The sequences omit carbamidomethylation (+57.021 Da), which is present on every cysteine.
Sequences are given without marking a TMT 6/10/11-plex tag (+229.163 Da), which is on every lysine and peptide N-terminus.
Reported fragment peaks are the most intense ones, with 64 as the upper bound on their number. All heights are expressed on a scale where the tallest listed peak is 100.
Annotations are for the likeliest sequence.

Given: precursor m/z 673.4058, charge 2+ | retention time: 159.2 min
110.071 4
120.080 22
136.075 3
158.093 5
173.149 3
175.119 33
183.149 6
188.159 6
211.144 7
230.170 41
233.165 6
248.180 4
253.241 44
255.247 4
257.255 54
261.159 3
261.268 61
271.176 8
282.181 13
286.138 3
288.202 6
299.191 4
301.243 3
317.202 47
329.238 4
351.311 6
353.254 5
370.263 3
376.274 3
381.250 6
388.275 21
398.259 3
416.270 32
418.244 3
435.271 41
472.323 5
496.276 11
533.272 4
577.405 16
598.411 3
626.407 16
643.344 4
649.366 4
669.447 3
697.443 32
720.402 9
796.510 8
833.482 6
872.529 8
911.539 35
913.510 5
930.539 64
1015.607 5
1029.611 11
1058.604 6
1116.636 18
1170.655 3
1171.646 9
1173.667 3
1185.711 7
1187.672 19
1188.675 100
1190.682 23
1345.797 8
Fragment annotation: 175.119 [y1 +R], 288.202 [y2 +I], 435.271 [y3 +F], 649.366 [y5 +VD], 720.402 [y6 +A], 833.482 [y7 +L], 930.539 [y8 +P], 1029.611 [y9 +V], 317.202 [b1 +S], 416.270 [b2 +V], 626.407 [b4 +PL], 697.443 [b5 +A], 796.510 [b6 +V], 911.539 [b7 +D], 1058.604 [b8 +F], 158.093 [y1-NH3], 271.176 [y2-NH3], 418.244 [y3-NH3], 533.272 [y4-NH3], 913.510 [y8-NH3], 398.259 [b2-H2O], 388.275 [a2], 598.411 [a4], 669.447 [a5], 1345.797 [precursor], 183.149 [internal PL-CO], 211.144 [internal PL], 233.165 [internal FI-CO], 261.159 [internal FI], 282.181 [internal PLA], 286.138 [internal AVD], 381.250 [internal VPLA], 496.276 [internal PLAVD], 643.344 [internal PLAVDF], 120.080 [imm. F], 230.170 [tag ion]
Proposed sequence: SVPLAVDFIR (confidence 99%)
Formula: C60[13C]4H105N14[15N]O16
Precursor error: +0.2 ppm
Intensity explained: 56%
Observed mass: 1344.797 Da
Residues the ladder does not order: none

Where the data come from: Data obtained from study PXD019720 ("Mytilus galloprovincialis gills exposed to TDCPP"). The sample is from Mytilus galloprovincialis. Recorded for this sample: run type: fraction series; material: gills; mixed conditions: control, solvent control (acetone) and TDCPP 10 µg/L at 7 and 28 days; extract: high pH reversed-phase peptide fraction; fraction: fraction 7. Digestion of the proteins employed trypsin. Data acquired on LTQ Orbitrap Elite.